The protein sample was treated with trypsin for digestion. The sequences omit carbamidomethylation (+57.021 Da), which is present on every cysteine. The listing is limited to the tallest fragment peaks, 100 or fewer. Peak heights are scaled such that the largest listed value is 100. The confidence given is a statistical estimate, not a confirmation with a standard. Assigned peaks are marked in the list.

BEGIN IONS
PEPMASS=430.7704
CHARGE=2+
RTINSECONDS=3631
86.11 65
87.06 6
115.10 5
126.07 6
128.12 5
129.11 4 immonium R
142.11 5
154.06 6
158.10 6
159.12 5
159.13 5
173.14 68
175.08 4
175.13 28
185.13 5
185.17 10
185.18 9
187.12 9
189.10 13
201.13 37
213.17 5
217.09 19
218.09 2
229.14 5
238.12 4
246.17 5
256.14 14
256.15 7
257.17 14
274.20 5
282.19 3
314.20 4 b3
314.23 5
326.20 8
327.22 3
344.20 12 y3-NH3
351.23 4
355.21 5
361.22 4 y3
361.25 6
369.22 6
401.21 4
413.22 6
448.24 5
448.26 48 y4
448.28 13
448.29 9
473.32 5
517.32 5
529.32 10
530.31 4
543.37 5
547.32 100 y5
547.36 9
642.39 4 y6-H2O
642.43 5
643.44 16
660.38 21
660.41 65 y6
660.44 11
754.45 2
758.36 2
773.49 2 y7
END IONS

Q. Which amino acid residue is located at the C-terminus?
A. R (arginine).

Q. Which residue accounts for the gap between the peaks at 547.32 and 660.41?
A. The gap is 113.09, which matches leucine or isoleucine (L/I), residue mass 113.08.

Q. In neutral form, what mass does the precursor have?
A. (m/z − 1.00728) × 2 = 859.526 Da.

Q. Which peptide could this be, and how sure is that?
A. SLIVSSVR, 0.99

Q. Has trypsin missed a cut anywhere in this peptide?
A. Zero missed sites.

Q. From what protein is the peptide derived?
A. Lysine--tRNA ligase (lysS, P56126, Helicobacter pylori), residues 177 to 184.

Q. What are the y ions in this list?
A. y3, y4, y5, y6 and y7.